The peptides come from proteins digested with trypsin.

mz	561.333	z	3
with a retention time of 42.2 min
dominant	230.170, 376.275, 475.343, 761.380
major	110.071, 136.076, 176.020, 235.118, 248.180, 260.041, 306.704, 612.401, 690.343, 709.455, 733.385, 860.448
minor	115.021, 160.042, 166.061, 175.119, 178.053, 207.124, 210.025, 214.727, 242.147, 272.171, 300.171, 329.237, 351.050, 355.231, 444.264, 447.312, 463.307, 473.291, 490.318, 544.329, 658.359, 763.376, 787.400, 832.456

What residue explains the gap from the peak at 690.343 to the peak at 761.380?
Delta = 71.037; match: alanine (A) (residue mass 71.037).

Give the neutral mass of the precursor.
The neutral mass is 1680.977 Da, from (m/z − 1.00728) × 3.

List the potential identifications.
(tmt)-VGSC(cam)GAVLPHVK(tmt) (99%)

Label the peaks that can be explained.
m/z 376.275: y1 +K(tmt)
m/z 475.343: y2 +V
m/z 612.401: y3 +H
m/z 306.704: y3^2
m/z 709.455: y4 +P
m/z 355.231: y4^2
m/z 329.237: b1 +(tmt)-V
m/z 473.291: b3 +GS
m/z 690.343: b5 +C(cam)G
m/z 761.380: b6 +A
m/z 860.448: b7 +V
m/z 733.385: a6
m/z 832.456: a7
m/z 207.124: internal-PH-CO
m/z 235.118: internal-PH
m/z 110.071: imm H
m/z 230.170: intact tag

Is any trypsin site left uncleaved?
No.

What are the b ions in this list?
b1, b3, b5, b6 and b7.